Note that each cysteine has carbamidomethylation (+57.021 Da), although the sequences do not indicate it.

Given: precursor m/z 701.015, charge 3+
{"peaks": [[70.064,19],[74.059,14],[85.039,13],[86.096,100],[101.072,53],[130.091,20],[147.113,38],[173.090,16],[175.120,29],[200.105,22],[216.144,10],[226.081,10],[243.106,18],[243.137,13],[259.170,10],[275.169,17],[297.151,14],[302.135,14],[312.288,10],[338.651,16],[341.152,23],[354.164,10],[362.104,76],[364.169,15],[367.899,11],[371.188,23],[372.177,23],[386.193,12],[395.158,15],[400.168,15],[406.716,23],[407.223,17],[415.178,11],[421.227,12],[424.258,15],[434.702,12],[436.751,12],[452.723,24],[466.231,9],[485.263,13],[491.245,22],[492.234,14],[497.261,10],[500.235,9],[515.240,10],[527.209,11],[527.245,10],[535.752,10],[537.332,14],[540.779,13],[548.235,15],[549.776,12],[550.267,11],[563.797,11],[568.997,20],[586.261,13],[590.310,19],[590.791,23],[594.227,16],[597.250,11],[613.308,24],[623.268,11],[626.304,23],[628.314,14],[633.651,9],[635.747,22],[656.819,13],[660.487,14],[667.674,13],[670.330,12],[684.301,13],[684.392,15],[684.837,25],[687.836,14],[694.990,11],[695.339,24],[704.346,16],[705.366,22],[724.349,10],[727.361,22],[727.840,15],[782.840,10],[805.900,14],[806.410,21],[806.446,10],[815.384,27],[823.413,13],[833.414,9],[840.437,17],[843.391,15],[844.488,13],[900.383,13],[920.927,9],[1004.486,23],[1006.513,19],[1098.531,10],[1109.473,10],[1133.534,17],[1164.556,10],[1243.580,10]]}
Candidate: LEELQNLQETAQNVSEQK (almost certain)
Bonds covered: 13 of 17 | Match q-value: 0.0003 | From protein: Prefoldin subunit beta (pfdB, I3R287) | Residues the ladder does not order: L1-E2, T10-Q12, S15-E16
Assignments: y1²⁺ = 74.059, L/I immonium = 86.096, Q immonium = 101.072, y1 = 147.113, b2 = 243.137, y2 = 275.169, int(ETA) = 302.135, b3-H2O = 354.164, int(ELQ) = 371.188, b3 = 372.177, y3-H2O = 386.193, b4 = 485.263, y4 = 491.245, int(EELQ) = 500.235, y5 = 590.310, b5 = 613.308, y12²⁺ = 687.836, p-NH3³⁺ = 695.339, y6 = 704.346, b6 = 727.361, y7-NH3 = 815.384, b7-NH3 = 823.413, b7 = 840.437, y9 = 1004.486, y10 = 1133.534, y11-H2O = 1243.580

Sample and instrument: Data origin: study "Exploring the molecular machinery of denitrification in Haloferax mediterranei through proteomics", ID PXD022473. The biological source of the sample is Haloferax mediterranei ATCC 33500. Recorded for this sample: strain: R-4 (ATCC 33500); material: membrane fraction (detergent micelles); genotype: wild type; treatment: anaerobic with 50 mM nitrate (denitrifying); time: 6 days anaerobic incubation; medium: 20% salt water with 0.5% yeast extract; extract: Triton X-100 solubilised membrane proteins; method: reversed-phase peptide LC, positive ESI QTOF, Auto MS/MS. Proteins were subjected to digestion with trypsin. The technique used to fragment the peptides was CID.